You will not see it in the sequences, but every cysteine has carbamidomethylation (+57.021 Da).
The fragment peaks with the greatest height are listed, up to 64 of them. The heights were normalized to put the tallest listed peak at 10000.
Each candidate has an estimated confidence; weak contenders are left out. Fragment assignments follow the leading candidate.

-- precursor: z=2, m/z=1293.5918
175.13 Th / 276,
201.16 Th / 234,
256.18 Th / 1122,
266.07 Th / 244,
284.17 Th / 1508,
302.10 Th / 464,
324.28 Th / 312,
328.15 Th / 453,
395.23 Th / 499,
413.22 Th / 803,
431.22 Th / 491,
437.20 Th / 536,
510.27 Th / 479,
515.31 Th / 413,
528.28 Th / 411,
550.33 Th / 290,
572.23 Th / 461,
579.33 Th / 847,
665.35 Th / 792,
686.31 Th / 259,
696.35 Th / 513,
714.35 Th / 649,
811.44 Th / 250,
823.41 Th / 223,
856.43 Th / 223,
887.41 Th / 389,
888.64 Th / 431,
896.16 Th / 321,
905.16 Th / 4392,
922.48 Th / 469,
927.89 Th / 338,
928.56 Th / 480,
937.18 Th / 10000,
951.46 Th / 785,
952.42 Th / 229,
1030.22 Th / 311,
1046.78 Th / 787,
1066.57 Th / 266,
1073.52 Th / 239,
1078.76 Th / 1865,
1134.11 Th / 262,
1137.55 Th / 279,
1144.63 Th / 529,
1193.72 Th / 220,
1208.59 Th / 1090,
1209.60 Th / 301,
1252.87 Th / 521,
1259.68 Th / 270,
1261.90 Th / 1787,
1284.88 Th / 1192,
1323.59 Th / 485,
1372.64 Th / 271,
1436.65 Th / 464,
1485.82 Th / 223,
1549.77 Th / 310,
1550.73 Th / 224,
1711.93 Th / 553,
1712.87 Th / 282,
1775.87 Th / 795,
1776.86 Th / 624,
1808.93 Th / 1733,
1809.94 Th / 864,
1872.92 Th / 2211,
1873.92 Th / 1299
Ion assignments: y1 +R at 175.13 | y4 +QM[Oxidation]E at 579.33 | y6 +ED at 823.41 | y7 +K at 951.46 | y8 +D at 1066.57 | y9 +A at 1137.55 | y10 +A at 1208.59 | y11 +D at 1323.59 | y12 +L at 1436.65 | y13 +L at 1549.77 | y15 +PE at 1775.87 | y15²⁺ at 888.64 | y16 +P at 1872.92 | y16²⁺ at 937.18 | y17²⁺ +W at 1030.22 | y18²⁺ +P at 1078.76 | y20²⁺ +TE at 1193.72 | b2 +EA at 201.16 | b3 +T at 302.10 | b4 +E at 431.22 | b5 +P at 528.28 | b6 +W at 714.35 | b7 +P at 811.44 | b3-H2O at 284.17 | b4-H2O at 413.22 | b5-H2O at 510.27 | b6-H2O at 696.35 | a6 at 686.31 | parent-H2O²⁺ at 1284.88 | y7 13C at 952.42 | y10 13C at 1209.60 | y13 13C at 1550.73 | y15 13C at 1776.86 | y16 13C at 1873.92
Possible peptides:
* EATEPWPPELLDAADKEDQM[Oxidation]ER 0.99
Precursor mass error: +3.8 ppm; Share of listed intensity explained: 61%; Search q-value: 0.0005; Protein's organism: Trypanosoma brucei; Residues whose order the peaks leave open: E1-A2, P8-E9, E17-D18, Q19-E21

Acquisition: Sampled organism(s): Trypanosoma brucei. Digested with trypsin. Measured on Orbitrap Fusion Lumos (HCD). The fragment scans are low resolution (about ±0.5 m/z).